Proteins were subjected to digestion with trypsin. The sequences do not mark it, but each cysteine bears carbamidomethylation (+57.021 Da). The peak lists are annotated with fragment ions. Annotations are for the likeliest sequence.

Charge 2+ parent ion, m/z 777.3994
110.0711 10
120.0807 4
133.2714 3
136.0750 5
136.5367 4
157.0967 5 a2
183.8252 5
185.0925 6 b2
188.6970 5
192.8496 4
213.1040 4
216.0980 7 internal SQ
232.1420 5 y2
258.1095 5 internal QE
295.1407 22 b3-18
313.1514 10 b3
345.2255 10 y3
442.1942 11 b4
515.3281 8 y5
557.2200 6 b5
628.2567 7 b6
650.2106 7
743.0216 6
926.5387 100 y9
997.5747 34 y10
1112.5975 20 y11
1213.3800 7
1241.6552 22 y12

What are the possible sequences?
1. PSQEDAPSNLAVIGR 99%

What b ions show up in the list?
b2, b3, b4, b5 and b6.

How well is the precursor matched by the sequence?
The expected m/z is 777.3995, making the error -0.2 ppm.

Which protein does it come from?
UTP--glucose-1-phosphate uridylyltransferase (galU, A0A0K9MLR4, Helicobacter pylori), residues 192 to 206; number of other genes with the same peptide: 13.